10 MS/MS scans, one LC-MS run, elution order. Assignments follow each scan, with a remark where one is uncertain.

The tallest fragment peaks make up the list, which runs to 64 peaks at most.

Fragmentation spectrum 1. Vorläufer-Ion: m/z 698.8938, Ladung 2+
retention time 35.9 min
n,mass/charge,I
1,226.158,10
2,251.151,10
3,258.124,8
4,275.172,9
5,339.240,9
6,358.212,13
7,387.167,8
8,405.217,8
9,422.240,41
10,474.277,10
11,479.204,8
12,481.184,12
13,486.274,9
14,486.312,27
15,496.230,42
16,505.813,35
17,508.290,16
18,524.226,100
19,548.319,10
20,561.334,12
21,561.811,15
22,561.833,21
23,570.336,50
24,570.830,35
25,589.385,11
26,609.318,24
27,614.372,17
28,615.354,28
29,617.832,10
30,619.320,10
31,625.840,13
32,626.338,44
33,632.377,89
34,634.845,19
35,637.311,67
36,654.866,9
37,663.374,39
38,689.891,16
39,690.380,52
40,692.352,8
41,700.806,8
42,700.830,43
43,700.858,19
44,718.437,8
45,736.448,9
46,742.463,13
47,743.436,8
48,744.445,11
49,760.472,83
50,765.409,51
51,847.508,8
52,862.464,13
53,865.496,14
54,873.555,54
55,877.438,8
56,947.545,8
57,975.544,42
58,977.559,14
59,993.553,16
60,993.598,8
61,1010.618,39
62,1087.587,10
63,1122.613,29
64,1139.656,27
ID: unidentified

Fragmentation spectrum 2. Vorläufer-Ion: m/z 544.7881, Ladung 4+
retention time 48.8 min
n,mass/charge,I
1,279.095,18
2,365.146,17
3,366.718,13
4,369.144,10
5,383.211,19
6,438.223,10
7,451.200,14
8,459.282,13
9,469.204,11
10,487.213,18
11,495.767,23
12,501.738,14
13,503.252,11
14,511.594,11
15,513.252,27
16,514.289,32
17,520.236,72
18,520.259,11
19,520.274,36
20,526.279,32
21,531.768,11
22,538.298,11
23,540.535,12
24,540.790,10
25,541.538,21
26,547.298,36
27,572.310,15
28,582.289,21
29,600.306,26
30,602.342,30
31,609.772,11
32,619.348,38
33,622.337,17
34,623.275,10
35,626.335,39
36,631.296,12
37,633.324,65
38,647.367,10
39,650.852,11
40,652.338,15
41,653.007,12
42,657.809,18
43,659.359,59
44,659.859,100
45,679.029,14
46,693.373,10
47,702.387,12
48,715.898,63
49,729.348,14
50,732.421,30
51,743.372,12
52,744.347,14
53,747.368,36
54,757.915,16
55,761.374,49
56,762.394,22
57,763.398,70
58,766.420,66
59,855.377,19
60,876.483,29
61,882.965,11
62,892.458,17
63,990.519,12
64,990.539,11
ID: NPTQLTHEDLQ[-17.0265]ALLVHAHR (25%); else N[-17.0265]PTQLTHEDLQALLVHAHR (10%)
Too few site-determining ions to place the modification firmly.
Matched peaks for the leading candidate: 383.211: y3+, 520.274: y4+, 619.348: y5+, 732.421: y6+, 366.718: y6++, 514.289: y9++, 503.252: y4-NH3+, 657.809: b12-NH3++, 540.535: precursor-NH3++++, 540.790: precursor-NH3++++ iso1

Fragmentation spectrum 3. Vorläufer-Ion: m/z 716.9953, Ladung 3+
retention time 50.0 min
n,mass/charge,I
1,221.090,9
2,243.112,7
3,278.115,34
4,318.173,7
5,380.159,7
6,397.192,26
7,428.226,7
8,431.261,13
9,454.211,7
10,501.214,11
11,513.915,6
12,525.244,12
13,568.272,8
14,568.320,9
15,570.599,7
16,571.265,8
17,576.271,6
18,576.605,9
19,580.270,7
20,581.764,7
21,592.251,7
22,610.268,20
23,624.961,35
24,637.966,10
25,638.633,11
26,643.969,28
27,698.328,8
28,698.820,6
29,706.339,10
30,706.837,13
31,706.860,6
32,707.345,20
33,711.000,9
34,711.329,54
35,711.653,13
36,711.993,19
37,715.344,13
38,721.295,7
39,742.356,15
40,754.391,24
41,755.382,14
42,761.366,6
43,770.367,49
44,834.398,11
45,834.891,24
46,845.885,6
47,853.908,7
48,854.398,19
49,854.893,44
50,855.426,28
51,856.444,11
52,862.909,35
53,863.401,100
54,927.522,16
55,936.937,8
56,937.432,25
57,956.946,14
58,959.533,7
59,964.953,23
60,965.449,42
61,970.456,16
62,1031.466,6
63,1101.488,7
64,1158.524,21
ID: GYGFGQGAGT[-18.0106]LGMDTGEHLGNK (85%)
Matched peaks: 318.173: y3+, 431.261: y4+, 568.320: y5+, 754.391: y7+, 855.426: y8+, 428.226: y8++, 970.456: y9+, 1101.488: y10+, 1158.524: y11+, 706.339: y14++, 770.367: y16++, 834.398: y17++, 862.909: y18++, 964.953: y20++, 221.090: b2+, 278.115: b3+, 610.268: b6+, 761.366: y16-H2O++, 853.908: y18-H2O++, 854.398: y18-NH3++, 592.251: b6-H2O+, 721.295: b8-NH3+, 1031.466: b12-NH3+, 711.000: precursor-H2O+++, 711.329: precursor-NH3+++, 243.112: int(GQG), 706.837: y14++ iso1, 707.345: y14++ iso2, 965.449: y20++ iso1

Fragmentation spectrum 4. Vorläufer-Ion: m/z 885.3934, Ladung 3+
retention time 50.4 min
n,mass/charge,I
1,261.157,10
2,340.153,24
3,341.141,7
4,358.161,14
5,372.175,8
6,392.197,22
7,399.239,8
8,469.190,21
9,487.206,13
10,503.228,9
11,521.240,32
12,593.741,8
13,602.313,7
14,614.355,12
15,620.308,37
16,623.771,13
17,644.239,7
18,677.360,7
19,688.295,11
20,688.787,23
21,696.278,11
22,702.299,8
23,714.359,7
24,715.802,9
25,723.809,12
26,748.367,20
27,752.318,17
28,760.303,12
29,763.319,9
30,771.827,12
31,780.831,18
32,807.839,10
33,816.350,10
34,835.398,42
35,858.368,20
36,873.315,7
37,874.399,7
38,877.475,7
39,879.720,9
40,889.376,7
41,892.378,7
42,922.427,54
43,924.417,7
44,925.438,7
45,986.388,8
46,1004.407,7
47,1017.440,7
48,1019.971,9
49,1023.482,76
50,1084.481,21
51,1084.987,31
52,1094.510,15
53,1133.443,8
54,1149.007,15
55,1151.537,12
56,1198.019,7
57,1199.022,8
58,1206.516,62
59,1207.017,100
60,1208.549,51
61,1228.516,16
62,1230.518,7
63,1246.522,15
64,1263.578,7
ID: ELDEMN[+0.9840]DRLEEAGGATSSQVEMNK (50%); else EIDEMN[+0.9840]DRLEEAGGATSSQVEMNK (50%)
The I/L forms fit the peaks equally well.
Matched peaks for the leading candidate: 261.157: y2+, 392.197: y3+, 521.240: y4+, 620.308: y5+, 748.367: y6+, 835.398: y7+, 922.427: y8+, 1023.482: y9+, 1094.510: y10+, 1151.537: y11+, 1208.549: y12+, 1084.481: y20++, 1149.007: y21++, 1206.516: y22++, 358.161: b3+, 487.206: b4+, 1004.407: b8+, 1246.522: b10+, 623.771: b10++, 688.295: b11++, 723.809: b12++, 752.318: b13++, 780.831: b14++, 816.350: b15++, 503.228: y4-H2O+, 1198.019: y22-NH3++, 340.153: b3-H2O+, 469.190: b4-H2O+, 986.388: b8-H2O+, 1228.516: b10-H2O+, 771.827: b14-H2O++, 807.839: b15-NH3++, 858.368: b16-NH3++, 879.720: precursor-NH3+++, 372.175: int(LEE), 1084.987: y20++ iso1, 1207.017: y22++ iso1

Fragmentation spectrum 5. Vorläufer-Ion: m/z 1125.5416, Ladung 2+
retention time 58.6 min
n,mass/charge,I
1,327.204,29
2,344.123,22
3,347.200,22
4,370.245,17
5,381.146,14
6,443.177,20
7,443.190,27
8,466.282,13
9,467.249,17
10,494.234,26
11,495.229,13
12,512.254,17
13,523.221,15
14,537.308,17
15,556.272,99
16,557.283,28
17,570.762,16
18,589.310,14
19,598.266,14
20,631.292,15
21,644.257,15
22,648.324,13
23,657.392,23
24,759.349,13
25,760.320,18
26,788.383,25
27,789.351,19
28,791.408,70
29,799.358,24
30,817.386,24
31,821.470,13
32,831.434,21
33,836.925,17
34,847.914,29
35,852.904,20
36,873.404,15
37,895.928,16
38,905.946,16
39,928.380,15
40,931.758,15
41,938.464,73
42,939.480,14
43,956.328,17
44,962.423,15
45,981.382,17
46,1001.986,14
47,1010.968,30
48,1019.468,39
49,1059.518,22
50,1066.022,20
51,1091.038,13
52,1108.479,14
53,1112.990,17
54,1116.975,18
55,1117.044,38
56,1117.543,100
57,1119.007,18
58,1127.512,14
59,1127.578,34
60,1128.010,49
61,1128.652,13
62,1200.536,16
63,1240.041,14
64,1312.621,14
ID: VINDNPYGN[-17.0265]GTAIFTTNGATAR (30%)
Matched peaks: 347.200: y3+, 589.310: y6+, 791.408: y8+, 938.464: y9+, 847.914: y17++, 1019.468: y20++, 327.204: b3+, 556.272: b5+, 873.404: b8+, 1312.621: b13+, 895.928: y18-H2O++, 1010.968: y20-NH3++, 799.358: b7-NH3+, 1117.044: precursor-NH3++, 344.123: int(NDN)

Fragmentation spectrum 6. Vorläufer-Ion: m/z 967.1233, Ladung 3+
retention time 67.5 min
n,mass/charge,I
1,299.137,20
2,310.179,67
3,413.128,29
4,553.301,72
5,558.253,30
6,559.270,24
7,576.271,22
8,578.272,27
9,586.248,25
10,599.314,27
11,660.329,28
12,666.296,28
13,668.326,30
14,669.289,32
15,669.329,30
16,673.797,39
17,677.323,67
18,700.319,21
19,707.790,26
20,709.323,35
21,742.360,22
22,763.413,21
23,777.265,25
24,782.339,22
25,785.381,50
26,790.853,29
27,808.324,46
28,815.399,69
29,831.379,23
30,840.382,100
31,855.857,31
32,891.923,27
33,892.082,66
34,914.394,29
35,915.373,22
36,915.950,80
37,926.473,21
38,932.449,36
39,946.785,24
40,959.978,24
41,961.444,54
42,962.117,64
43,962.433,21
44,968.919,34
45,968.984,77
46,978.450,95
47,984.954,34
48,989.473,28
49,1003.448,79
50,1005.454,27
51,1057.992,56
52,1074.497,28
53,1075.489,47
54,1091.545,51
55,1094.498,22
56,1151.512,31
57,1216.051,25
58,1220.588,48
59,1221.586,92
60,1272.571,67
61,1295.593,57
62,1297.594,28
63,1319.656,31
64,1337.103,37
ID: NLKDEDTLGQ[+0.9840]NDAYVELYFDKDYK with an M+2 precursor (35%); else NLKDEDTLGQN[+0.9840]DAYVELYFDKDYK with an M+2 precursor (30%); else NLKDEDTLGQNDAYVELYFDKDYK with an M+3 precursor (10%); else N[+0.9840]LKDEDTLGQNDAYVELYFDKDYK with an M+2 precursor (10%)
A deamidated peptide is hard to tell from a heavier isotope of the unmodified one.
Matched peaks for the leading candidate: 310.179: y2+, 553.301: y4+, 668.326: y5+, 815.399: y6+, 978.450: y7+, 1091.545: y8+, 1220.588: y9+, 1319.656: y10+, 660.329: y10++, 891.923: y14++, 984.954: y16++, 961.444: y7-NH3+, 1074.497: y8-NH3+, 669.329: y5+ iso1, 1221.586: y9+ iso1

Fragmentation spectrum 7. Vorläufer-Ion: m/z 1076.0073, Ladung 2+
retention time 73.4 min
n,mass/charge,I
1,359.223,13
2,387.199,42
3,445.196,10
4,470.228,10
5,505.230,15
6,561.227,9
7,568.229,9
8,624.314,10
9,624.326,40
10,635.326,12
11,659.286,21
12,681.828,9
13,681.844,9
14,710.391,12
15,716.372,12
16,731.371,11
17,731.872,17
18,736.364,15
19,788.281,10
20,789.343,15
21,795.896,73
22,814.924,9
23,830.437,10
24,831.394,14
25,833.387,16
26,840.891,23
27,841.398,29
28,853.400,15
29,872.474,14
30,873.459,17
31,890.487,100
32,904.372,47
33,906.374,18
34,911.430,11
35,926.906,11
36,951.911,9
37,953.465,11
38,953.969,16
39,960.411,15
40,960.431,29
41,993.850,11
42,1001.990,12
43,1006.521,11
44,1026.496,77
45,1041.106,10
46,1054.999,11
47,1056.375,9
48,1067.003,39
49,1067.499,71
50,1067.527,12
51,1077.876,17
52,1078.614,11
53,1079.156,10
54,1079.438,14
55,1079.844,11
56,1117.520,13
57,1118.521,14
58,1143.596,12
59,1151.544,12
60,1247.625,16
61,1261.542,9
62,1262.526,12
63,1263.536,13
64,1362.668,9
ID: MNLSDEVDLEDYVAR[+14.0157]PDR (35%); else MNLSDEVDLEDYVARPD[+14.0157]R (5%)
Too few site-determining ions to place the modification firmly.
Matched peaks for the leading candidate: 387.199: y3+, 890.487: y7+, 1247.625: y10+, 624.326: y10++, 1362.668: y11+, 681.844: y11++, 731.371: y12++, 795.896: y13++, 853.400: y14++, 953.465: y16++, 561.227: b5+, 789.343: b7+, 904.372: b8+, 1261.542: b11+, 710.391: y6-NH3+, 872.474: y7-H2O+, 873.459: y7-NH3+, 1117.520: y9-NH3+, 1001.990: y17-NH3++, 1067.003: precursor-H2O++, 1067.499: precursor-NH3++, 445.196: int(LSDE), 731.872: y12++ iso1, 953.969: y16++ iso1, 1118.521: y9-NH3+ iso1

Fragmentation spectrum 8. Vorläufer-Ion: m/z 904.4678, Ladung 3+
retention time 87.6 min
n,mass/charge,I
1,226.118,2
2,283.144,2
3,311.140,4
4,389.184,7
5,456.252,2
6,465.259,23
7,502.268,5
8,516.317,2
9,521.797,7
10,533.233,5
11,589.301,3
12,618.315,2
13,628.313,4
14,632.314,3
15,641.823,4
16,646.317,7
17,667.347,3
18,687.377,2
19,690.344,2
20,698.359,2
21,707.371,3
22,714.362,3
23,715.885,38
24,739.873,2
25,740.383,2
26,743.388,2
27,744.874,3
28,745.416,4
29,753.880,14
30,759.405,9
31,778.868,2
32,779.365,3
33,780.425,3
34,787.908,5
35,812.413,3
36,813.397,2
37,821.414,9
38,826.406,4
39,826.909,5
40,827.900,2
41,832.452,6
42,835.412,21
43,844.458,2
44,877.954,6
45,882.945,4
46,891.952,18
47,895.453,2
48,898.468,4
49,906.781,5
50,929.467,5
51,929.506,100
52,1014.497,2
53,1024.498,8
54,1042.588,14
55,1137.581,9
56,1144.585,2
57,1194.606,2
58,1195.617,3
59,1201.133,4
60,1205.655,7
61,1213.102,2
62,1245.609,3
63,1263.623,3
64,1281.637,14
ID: no reliable match

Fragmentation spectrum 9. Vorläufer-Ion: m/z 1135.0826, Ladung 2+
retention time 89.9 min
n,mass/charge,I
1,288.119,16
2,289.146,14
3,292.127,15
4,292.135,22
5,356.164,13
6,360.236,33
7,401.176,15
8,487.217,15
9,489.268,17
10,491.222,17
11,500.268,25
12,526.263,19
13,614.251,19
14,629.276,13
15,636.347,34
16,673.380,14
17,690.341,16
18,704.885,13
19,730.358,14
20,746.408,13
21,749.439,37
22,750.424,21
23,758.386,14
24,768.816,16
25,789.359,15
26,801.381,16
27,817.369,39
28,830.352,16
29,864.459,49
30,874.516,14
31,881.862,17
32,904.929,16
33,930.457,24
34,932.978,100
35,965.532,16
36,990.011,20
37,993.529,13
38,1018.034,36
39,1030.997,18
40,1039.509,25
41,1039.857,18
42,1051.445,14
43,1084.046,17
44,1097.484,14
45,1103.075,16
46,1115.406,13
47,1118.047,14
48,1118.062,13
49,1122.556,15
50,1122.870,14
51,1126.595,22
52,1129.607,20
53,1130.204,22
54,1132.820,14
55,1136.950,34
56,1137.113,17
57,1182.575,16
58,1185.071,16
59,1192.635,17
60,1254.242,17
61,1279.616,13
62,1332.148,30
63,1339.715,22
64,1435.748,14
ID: AYGLPDAELFQTVDLFEK[+57.0215]R (75%)
Matched peaks: 360.236: y2+, 636.347: y4+, 749.439: y5+, 864.459: y6+, 1192.635: y9+, 1339.715: y10+, 932.978: y15++, 1018.034: y17++, 292.127: b3+, 817.369: b8+, 930.457: b9+, 1435.748: y11-NH3+, 1039.509: b18-NH3++

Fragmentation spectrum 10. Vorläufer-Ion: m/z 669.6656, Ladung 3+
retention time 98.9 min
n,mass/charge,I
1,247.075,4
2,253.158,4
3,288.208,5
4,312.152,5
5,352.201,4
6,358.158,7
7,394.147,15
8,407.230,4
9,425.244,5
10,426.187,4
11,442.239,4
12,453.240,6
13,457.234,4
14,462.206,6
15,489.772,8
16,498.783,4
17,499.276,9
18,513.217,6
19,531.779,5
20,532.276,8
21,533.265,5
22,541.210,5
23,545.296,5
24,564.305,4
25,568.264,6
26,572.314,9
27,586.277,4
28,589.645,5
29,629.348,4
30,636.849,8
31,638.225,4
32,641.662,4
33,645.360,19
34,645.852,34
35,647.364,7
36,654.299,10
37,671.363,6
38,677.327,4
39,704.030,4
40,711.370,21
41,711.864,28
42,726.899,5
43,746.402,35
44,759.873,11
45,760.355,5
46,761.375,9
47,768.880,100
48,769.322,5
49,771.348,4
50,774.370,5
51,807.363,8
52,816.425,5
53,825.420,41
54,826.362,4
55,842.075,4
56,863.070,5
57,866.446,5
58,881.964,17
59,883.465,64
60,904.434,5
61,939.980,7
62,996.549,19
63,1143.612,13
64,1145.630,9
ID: unidentified

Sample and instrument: The biological source of the sample is Adineta vaga. The sample: material: whole animal soluble protein extract. The digest was prepared with trypsin. The mass spectrometer used for acquisition was timsTOF Pro.